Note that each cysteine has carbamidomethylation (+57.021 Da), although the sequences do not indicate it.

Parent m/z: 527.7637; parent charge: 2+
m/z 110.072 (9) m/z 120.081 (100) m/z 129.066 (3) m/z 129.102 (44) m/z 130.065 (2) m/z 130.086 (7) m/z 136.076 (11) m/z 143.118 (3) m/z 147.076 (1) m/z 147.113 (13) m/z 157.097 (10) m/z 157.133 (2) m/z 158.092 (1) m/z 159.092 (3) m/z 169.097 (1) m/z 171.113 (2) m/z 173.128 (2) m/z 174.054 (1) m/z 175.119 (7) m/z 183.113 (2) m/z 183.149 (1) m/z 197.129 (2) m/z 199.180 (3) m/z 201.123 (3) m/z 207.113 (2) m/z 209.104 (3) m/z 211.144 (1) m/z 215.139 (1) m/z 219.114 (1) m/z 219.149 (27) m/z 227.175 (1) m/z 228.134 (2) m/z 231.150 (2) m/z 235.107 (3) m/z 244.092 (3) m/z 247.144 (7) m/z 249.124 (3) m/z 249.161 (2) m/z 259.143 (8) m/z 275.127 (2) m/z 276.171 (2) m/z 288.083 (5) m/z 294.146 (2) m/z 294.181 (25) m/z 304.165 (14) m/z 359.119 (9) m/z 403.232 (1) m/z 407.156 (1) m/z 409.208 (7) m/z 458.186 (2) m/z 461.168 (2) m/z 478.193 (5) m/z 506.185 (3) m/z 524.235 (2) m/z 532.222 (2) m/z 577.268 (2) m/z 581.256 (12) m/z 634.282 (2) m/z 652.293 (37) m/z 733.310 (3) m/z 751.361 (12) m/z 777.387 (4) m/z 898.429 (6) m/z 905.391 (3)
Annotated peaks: Imm-F 120.081 | internal AG 129.066 | a2 129.102 | y1-17 130.086 | internal VA-28 143.118 | y1 147.113 | b2 157.097 | internal VA 171.113 | internal VF-28 219.149 | internal VAG 228.134 | internal AGD 244.092 | internal VF 247.144 | a3 276.171 | internal GDD 288.083 | y2 294.181 | b3 304.165 | internal AGDD 359.119 | b4 403.232 | y3 409.208 | y4 524.235 | y5 581.256 | y6-18 634.282 | y6 652.293 | y7 751.361 | y8 898.429
Sequences that fit:
#1 GVFVAGDDFK [0.99]
Modified residues: none
Precursor error: -0.2 ppm
Bonds covered: 8 of 9
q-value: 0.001
Observed mass: 1053.513 Da
Residues the ladder does not order: G1-V2

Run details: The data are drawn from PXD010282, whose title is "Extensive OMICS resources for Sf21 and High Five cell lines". The study covers Spodoptera frugiperda and Trichoplusia ni. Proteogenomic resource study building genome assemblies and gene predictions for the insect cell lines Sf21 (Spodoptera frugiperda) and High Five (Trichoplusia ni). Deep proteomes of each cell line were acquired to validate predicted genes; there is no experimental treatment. Sample conditions: strain: Sf21; material: cells; extract: tryptic peptides, high pH reversed-phase prefractionated; method: MaxQuant Andromeda peak list, HCD FTMS. The sample was digested using trypsin. Charge deconvolution was applied to those fragments whose charge was readable.